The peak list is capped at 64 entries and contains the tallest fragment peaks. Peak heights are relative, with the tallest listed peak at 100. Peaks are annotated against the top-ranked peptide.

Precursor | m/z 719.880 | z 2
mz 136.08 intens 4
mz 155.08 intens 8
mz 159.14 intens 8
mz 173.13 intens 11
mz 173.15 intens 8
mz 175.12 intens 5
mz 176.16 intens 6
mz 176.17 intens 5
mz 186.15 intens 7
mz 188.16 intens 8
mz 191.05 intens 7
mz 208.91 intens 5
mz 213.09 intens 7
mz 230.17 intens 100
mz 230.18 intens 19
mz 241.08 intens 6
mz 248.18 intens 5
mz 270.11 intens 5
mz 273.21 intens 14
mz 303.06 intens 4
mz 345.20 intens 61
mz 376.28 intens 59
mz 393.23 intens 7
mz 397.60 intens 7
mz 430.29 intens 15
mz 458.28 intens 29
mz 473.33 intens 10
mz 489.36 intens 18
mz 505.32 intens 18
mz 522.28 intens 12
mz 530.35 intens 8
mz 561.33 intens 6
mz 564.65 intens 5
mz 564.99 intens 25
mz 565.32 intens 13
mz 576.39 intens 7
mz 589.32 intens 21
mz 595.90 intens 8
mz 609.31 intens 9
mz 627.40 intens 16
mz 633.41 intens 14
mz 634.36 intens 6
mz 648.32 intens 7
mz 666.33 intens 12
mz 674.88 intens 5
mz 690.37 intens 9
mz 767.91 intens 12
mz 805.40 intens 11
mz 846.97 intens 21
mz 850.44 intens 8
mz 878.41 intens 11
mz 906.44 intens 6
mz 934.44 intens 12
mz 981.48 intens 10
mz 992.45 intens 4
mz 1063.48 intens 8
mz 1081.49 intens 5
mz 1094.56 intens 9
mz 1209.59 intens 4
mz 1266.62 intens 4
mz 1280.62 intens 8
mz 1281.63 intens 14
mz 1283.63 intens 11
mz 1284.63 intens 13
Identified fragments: [(376.28, "y1"), (505.32, "y2"), (634.36, "y3"), (850.44, "y5"), (981.48, "y6"), (1094.56, "y7"), (345.20, "b1"), (458.28, "b2"), (589.32, "b3"), (805.40, "b5"), (934.44, "b6"), (1063.48, "b7"), (430.29, "a2"), (561.33, "a3"), (906.44, "a6"), (230.17, "tag ion")]
Best candidate: [TMT6plex]-DLMESEEK[TMT6plex] (confidence 99%)
Chemical formula: C55[13C]8H105N11[15N]2O22S; Calculated monoisotopic mass: 1437.7427 Da; Share of listed intensity explained: 46%; Protein's organism: Homo sapiens; Precursor neutral mass: 1437.745 Da; Order taken from the database: E4-S5

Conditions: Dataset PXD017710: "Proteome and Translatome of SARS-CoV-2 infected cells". The sample material stems from Homo sapiens. The sample: run type: fraction series; material: cells; fraction: 1. Protein digestion was performed with trypsin. Instrument and fragmentation method: Q Exactive HF, HCD.